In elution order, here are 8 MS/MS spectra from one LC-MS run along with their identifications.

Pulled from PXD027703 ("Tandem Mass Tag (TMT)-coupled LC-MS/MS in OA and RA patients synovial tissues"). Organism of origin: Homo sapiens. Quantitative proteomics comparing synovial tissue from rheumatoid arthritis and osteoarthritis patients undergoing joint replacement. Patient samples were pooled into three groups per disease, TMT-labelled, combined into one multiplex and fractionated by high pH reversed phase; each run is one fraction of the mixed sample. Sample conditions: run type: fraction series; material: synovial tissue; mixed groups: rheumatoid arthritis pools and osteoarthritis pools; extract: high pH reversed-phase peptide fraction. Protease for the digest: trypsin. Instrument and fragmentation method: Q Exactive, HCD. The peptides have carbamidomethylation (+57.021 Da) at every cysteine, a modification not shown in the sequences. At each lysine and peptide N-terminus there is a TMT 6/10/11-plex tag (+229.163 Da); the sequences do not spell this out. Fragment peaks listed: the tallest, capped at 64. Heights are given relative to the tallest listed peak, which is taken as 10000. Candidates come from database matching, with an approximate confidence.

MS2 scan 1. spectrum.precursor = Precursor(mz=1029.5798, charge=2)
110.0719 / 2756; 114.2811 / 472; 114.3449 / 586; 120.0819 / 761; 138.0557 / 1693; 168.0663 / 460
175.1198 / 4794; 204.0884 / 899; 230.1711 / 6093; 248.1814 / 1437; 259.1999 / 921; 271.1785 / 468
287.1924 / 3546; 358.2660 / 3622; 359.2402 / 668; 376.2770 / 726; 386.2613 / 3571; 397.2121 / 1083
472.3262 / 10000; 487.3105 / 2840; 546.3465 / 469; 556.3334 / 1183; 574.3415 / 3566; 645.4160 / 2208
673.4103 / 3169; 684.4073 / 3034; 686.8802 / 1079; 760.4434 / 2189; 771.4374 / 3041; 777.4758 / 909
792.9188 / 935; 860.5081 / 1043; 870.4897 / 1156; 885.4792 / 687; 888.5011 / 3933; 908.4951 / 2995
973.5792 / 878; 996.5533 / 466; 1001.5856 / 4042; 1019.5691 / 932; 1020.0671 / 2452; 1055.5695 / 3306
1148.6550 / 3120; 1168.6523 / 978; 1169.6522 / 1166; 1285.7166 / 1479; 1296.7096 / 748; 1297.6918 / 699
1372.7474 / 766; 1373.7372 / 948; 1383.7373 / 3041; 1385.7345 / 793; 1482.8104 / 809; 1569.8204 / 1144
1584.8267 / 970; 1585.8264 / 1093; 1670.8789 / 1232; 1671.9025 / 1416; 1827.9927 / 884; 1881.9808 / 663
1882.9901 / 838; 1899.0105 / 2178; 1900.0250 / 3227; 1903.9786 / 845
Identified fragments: 175.1198 [y_1], 359.2402 [y_3], 472.3262 [y_4], 684.4073 [y_6], 771.4374 [y_7], 908.4951 [y_8], 1055.5695 [y_9], 1168.6523 [y_10], 1296.7096 [y_11], 1383.7373 [y_12], 1482.8104 [y_13], 1670.8789 [y_15], 885.4792 [y_16²⁺], 287.1924 [b_1], 386.2613 [b_2], 487.3105 [b_3], 574.3415 [b_4], 673.4103 [b_5], 760.4434 [b_6], 888.5011 [b_7], 1001.5856 [b_8], 1148.6550 [b_9], 1285.7166 [b_10], 1372.7474 [b_11], 686.8802 [b_11²⁺], 1584.8267 [b_13], 792.9188 [b_13²⁺], 271.1785 [y_2-NH3], 556.3334 [b_4-H2O], 870.4897 [b_7-H2O], 259.1999 [a_1], 358.2660 [a_2], 546.3465 [a_4], 645.4160 [a_5], 860.5081 [a_7], 1019.5691 [precursor-H2O²⁺], 1020.0671 [precursor-NH3²⁺], 397.2121 [int PDLA], 110.0719 [immonium H], 120.0819 [immonium F], 230.1711 [whole tag], 1169.6522 [y_10 13C], 1585.8264 [b_13 13C]
Assignment: GVTSVSQIFHSPDLAIR selected as M+2 99%

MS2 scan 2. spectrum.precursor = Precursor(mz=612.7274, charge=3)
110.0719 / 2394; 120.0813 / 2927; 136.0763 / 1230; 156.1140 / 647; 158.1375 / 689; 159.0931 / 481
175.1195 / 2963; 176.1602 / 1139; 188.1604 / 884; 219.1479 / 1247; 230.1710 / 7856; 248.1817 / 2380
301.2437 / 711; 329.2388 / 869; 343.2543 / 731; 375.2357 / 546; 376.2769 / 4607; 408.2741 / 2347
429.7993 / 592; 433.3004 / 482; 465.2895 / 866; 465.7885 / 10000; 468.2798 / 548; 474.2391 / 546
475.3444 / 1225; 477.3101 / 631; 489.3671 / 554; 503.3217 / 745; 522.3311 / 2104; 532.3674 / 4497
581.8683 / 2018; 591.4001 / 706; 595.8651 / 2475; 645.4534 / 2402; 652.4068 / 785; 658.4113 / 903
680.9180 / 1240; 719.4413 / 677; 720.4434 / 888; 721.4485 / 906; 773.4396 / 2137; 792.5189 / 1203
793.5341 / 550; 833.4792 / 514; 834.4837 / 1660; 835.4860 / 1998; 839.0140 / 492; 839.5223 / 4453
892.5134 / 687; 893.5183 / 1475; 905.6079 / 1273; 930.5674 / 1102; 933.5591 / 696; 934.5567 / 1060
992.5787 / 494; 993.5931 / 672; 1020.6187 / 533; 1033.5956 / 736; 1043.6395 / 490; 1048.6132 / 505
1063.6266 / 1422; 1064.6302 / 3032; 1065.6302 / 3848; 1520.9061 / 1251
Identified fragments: 376.2769 [y_1], 475.3444 [y_2], 532.3674 [y_3], 645.4534 [y_4], 792.5189 [y_5], 905.6079 [y_6], 343.2543 [b_1], 408.2741 [b_3²⁺], 930.5674 [b_4], 465.7885 [b_4²⁺], 522.3311 [b_5²⁺], 595.8651 [b_6²⁺], 652.4068 [b_7²⁺], 680.9180 [b_8²⁺], 721.4485 [b_9-H2O²⁺], 120.0813 [immonium F], 230.1710 [whole tag]
Assignment: LKDDLFLGVK selected as M+1 99%

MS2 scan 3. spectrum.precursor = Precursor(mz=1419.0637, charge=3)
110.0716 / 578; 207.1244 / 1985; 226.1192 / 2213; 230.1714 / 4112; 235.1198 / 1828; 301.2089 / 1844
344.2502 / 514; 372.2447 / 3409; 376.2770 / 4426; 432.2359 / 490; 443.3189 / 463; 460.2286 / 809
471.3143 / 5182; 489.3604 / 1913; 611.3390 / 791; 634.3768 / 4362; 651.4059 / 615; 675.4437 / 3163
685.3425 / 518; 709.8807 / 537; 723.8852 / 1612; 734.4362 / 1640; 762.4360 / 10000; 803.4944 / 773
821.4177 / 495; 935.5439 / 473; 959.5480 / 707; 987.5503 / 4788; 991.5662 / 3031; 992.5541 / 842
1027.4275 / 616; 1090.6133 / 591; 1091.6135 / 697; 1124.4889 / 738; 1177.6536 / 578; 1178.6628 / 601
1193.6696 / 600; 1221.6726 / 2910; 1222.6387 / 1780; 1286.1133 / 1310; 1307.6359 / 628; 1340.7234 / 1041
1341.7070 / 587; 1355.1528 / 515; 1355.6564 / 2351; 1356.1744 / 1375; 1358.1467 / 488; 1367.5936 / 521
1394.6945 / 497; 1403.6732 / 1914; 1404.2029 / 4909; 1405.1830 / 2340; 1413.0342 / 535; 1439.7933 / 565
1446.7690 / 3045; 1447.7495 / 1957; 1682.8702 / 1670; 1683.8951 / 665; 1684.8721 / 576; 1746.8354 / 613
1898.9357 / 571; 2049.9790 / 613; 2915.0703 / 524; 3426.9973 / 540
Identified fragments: 376.2770 [y_1], 489.3604 [y_2], 675.4437 [y_3], 803.4944 [y_4], 991.5662 [y_6], 1090.6133 [y_7], 1177.6536 [y_8], 1340.7234 [y_9], 1439.7933 [y_10], 1355.1528 [y_22²⁺], 1403.6732 [y_23²⁺], 301.2089 [b_1], 372.2447 [b_2], 471.3143 [b_3], 634.3768 [b_4], 762.4360 [b_5], 987.5503 [b_7], 1221.6726 [b_9], 611.3390 [b_9²⁺], 1446.7690 [b_11], 723.8852 [b_11²⁺], 1394.6945 [y_23-H2O²⁺], 344.2502 [a_2], 443.3189 [a_3], 734.4362 [a_5], 959.5480 [a_7], 1193.6696 [a_9], 207.1244 [int PH-CO], 226.1192 [int QP], 235.1198 [int PH], 460.2286 [int PQPH], 685.3425 [int PQPHPQ], 110.0716 [immonium H], 230.1714 [whole tag], 1091.6135 [y_7 13C], 1178.6628 [y_8 13C], 1355.6564 [y_22²⁺ 13C]
Assignment: AAVYQPQPHPQPPPYGHCVTDSGVVYSVGMQWLK selected as M+3 90%; alternatively AAVYQPQPHPQ[+0.9840]PPPYGHCVTDSGVVYSVGMQWLK selected as M+2 10%
The 1 Da shift has two readings: isotope or deamidation.

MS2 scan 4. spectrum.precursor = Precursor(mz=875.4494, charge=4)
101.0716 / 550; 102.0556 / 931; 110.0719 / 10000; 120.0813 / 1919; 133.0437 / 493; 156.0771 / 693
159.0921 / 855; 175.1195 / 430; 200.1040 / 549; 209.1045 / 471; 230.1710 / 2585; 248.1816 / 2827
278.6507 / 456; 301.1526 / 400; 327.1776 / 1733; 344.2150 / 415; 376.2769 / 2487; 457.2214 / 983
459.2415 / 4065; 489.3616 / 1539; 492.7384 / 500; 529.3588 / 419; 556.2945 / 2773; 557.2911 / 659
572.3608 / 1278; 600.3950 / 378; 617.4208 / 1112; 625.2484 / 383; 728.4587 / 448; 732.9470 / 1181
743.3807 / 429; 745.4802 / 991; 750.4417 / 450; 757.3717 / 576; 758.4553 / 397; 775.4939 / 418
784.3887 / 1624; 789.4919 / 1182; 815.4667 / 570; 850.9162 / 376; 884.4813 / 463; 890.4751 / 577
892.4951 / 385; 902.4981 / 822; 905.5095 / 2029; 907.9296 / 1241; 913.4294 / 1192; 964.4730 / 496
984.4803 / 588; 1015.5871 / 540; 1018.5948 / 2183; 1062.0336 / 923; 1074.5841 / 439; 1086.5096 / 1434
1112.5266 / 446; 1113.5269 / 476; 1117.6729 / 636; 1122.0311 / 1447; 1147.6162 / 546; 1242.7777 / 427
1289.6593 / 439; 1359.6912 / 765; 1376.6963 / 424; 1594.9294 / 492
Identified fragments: 376.2769 [y_1], 489.3616 [y_2], 617.4208 [y_3], 745.4802 [y_4], 905.5095 [y_5], 1018.5948 [y_6], 1117.6729 [y_7], 572.3608 [b_4], 815.4667 [b_6], 902.4981 [b_7], 1015.5871 [b_8], 1289.6593 [b_10], 1376.6963 [b_11], 757.3717 [b_12²⁺], 907.9296 [b_14²⁺], 964.4730 [b_15²⁺], 1086.5096 [b_17²⁺], 1122.0311 [b_18²⁺], 600.3950 [y_3-NH3], 728.4587 [y_4-NH3], 890.4751 [y_13-H2O²⁺], 884.4813 [b_7-H2O], 1113.5269 [b_18-NH3²⁺], 209.1045 [int AH], 101.0716 [immonium Q], 102.0556 [immonium E], 110.0719 [immonium H], 133.0437 [immonium C(cam)], 159.0921 [immonium W], 230.1710 [whole tag]
Assignment: TLGAWGSLCNSHWDIEDAHVLCQQLK selected as M+2 99%

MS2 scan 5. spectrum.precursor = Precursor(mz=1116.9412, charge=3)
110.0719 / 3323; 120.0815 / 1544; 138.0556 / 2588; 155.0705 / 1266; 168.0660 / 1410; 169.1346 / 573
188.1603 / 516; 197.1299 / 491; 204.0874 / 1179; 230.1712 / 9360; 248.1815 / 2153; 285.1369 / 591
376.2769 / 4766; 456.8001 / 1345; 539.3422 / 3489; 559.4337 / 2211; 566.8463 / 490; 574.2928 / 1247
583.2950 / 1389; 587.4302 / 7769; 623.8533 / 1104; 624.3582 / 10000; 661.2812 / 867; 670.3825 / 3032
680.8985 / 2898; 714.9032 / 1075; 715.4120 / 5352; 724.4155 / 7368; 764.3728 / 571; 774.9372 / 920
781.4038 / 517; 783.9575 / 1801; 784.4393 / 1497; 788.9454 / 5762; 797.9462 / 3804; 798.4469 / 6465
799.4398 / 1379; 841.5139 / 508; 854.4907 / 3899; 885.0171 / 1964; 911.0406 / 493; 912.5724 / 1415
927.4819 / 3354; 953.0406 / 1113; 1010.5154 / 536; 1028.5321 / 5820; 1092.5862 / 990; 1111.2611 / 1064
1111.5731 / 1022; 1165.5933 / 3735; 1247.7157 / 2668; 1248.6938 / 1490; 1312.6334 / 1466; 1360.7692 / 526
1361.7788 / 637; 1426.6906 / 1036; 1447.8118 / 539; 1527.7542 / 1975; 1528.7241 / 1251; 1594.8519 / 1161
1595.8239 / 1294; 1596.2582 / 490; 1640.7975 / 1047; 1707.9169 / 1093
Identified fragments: 376.2769 [y_1], 539.3422 [y_2], 670.3825 [y_3], 798.4469 [y_4], 927.4819 [y_5], 1028.5321 [y_6], 1165.5933 [y_7], 583.2950 [y_7²⁺], 1426.6906 [y_9], 1527.7542 [y_10], 764.3728 [y_10²⁺], 587.4302 [b_1], 456.8001 [b_4²⁺], 566.8463 [b_6²⁺], 1247.7157 [b_7], 624.3582 [b_7²⁺], 680.8985 [b_8²⁺], 1447.8118 [b_9], 724.4155 [b_9²⁺], 797.9462 [b_10²⁺], 854.4907 [b_11²⁺], 911.0406 [b_12²⁺], 781.4038 [y_4-NH3], 1010.5154 [y_6-H2O], 574.2928 [y_7-H2O²⁺], 715.4120 [b_9-H2O²⁺], 788.9454 [b_10-H2O²⁺], 953.0406 [b_13-NH3²⁺], 559.4337 [a_1], 169.1346 [int PV-CO], 197.1299 [int PV], 285.1369 [int FH], 661.2812 [int PVEGYD], 110.0719 [immonium H], 120.0815 [immonium F], 230.1712 [whole tag]
Assignment: KPVEGYDISFLITNFHTEQMYK selected as M+1 99%

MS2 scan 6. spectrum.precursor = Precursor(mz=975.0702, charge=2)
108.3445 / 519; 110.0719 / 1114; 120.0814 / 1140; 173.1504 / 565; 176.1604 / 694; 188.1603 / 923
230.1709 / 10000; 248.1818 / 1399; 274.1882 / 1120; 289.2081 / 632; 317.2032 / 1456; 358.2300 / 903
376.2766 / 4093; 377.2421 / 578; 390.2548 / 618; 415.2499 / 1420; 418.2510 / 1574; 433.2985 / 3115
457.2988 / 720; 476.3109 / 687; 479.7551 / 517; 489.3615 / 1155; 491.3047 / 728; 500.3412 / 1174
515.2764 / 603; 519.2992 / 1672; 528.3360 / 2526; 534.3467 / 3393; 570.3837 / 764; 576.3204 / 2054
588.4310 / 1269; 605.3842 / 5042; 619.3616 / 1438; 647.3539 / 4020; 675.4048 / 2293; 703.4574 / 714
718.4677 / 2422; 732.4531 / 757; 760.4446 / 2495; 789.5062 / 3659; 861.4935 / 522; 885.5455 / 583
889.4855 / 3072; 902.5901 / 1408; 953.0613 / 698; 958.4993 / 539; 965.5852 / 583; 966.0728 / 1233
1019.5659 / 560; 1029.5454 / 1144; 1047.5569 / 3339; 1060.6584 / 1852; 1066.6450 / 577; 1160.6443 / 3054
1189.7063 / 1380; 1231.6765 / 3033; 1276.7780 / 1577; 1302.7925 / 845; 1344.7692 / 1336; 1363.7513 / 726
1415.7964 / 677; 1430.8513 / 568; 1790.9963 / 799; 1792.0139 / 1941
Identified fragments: 376.2766 [y_1], 433.2985 [y_2], 534.3467 [y_3], 605.3842 [y_4], 718.4677 [y_5], 789.5062 [y_6], 902.5901 [y_7], 1060.6584 [y_9], 1189.7063 [y_10], 1302.7925 [y_11], 1430.8513 [y_13], 317.2032 [b_1], 418.2510 [b_2], 519.2992 [b_3], 576.3204 [b_4], 647.3539 [b_5], 760.4446 [b_6], 889.4855 [b_7], 1047.5569 [b_9], 1160.6443 [b_10], 1231.6765 [b_11], 1344.7692 [b_12], 1415.7964 [b_13], 958.4993 [b_8-H2O], 1029.5454 [b_9-H2O], 289.2081 [a_1], 390.2548 [a_2], 491.3047 [a_3], 619.3616 [a_5], 861.4935 [a_7], 1019.5659 [a_9], 966.0728 [precursor-H2O²⁺], 230.1709 [whole tag]
Assignment: STTGALESAIAIATGK 99%

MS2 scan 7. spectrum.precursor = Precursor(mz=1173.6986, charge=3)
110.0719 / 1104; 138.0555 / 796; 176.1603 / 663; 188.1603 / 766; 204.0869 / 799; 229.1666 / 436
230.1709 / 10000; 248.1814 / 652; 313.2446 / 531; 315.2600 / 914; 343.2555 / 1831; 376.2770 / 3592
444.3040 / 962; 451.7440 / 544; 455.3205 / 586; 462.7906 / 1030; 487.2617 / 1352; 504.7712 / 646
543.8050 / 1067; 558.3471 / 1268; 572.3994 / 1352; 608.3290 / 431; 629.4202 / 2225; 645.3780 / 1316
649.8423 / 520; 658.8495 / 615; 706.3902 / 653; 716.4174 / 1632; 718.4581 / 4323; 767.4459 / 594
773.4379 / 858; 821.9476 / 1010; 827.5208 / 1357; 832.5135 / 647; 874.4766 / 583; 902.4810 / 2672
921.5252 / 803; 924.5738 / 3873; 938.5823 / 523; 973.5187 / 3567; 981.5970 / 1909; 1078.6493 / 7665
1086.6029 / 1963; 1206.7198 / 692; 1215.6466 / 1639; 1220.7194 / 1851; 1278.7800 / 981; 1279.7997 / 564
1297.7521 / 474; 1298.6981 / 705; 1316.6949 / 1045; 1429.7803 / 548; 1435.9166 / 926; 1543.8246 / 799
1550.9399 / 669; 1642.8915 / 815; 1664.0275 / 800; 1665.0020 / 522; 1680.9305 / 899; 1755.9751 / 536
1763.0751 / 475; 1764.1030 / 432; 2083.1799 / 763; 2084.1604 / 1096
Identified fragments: 376.2770 [y_1], 572.3994 [y_3], 629.4202 [y_4], 827.5208 [y_6], 924.5738 [y_7], 462.7906 [y_7²⁺], 981.5970 [y_8], 1078.6493 [y_9], 1435.9166 [y_10], 718.4581 [y_10²⁺], 1550.9399 [y_11], 1664.0275 [y_12], 832.5135 [y_12²⁺], 1763.0751 [y_13], 938.5823 [y_14²⁺], 343.2555 [b_1], 444.3040 [b_2], 558.3471 [b_3], 645.3780 [b_4], 716.4174 [b_5], 773.4379 [b_6], 902.4810 [b_7], 973.5187 [b_8], 1086.6029 [b_9], 1215.6466 [b_10], 1316.6949 [b_11], 1429.7803 [b_12], 1543.8246 [b_13], 1642.8915 [b_14], 1755.9751 [b_15], 1220.7194 [b_19²⁺], 1297.7521 [b_21²⁺], 315.2600 [a_1], 455.3205 [int KP], 230.1709 [whole tag]
Assignment: LTNSAGEAIETLNVIVLDKPGPPTGPVK selected as M+1 90%

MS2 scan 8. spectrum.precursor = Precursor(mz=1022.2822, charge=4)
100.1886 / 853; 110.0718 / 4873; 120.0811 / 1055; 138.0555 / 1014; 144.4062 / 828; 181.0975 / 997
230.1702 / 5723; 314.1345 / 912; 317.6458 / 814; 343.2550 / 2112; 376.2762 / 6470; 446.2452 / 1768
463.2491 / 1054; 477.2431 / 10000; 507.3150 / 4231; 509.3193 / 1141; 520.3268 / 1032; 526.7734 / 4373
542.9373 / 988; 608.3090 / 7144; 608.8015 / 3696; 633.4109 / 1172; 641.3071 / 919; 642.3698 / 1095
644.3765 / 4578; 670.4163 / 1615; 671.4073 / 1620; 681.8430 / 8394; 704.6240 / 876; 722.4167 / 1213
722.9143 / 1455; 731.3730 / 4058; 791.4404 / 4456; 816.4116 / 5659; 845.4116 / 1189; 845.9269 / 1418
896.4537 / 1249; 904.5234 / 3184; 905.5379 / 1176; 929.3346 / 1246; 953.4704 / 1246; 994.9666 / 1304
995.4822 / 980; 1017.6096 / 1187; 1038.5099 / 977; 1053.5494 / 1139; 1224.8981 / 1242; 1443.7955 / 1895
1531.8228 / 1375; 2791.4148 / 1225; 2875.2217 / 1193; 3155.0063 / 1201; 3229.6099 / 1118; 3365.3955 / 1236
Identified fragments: 376.2762 [y_1], 507.3150 [y_2], 644.3765 [y_3], 791.4404 [y_4], 904.5234 [y_5], 1017.6096 [y_6], 722.4167 [y_10²⁺], 446.2452 [b_2], 816.4116 [b_5], 953.4704 [b_6], 477.2431 [b_6²⁺], 526.7734 [b_7²⁺], 608.3090 [b_8²⁺], 681.8430 [b_9²⁺], 731.3730 [b_10²⁺], 1038.5099 [b_16-H2O²⁺], 314.1345 [int PTD], 110.0718 [immonium H], 120.0811 [immonium F], 230.1702 [whole tag], 722.9143 [y_10²⁺ 13C]
Assignment: TDCPIHVYFVLDTSESVTMQSPTDILLFHMK selected as M+3 90%